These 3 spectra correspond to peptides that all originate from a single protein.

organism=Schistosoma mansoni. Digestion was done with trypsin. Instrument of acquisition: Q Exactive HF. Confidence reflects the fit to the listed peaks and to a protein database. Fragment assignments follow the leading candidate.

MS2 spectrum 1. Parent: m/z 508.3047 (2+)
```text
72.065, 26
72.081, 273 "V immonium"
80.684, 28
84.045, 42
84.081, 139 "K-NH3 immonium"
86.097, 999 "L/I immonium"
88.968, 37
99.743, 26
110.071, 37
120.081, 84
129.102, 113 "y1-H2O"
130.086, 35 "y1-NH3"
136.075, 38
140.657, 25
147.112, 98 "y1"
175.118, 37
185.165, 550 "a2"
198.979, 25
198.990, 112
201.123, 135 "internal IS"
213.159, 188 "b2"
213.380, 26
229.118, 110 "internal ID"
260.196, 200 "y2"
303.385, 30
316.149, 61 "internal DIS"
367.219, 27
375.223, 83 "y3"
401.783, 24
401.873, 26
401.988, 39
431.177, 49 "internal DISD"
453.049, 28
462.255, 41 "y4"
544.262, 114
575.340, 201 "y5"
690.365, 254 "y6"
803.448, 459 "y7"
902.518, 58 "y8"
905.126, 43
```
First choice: LVIDISDLK (confidence 99%)

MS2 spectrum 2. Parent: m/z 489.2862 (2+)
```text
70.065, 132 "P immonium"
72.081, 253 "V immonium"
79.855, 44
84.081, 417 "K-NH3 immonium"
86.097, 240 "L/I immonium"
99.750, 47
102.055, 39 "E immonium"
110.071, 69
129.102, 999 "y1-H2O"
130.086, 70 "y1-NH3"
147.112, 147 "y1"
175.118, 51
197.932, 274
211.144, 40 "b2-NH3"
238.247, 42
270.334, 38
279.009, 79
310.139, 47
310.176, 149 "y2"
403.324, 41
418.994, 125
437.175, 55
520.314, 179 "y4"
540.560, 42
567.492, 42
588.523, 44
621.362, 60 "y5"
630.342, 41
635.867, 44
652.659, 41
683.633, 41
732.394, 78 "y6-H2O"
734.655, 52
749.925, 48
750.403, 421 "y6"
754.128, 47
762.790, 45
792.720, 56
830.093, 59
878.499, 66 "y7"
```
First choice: VKETPIYK (confidence 99%)

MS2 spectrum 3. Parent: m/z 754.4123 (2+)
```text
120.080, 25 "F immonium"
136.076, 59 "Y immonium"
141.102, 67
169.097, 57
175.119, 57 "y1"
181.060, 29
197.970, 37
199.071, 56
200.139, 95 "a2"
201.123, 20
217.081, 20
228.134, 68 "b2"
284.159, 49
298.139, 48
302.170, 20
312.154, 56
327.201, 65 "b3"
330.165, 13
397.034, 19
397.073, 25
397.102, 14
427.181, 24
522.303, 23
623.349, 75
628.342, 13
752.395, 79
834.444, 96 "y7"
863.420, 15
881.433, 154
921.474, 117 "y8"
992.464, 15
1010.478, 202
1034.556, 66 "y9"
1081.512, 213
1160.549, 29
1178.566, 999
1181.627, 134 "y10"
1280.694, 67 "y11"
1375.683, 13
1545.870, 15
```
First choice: NIVFLSPASQYLR (confidence 99%)

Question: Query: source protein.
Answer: Ig-like domain-containing protein (A0A5K4FAN4).

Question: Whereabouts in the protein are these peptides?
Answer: VKETPIYK (473-480), LVIDISDLK (572-580), NIVFLSPASQYLR (909-921).

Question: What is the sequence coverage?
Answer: 3% coverage, from 30 of 1092 residues.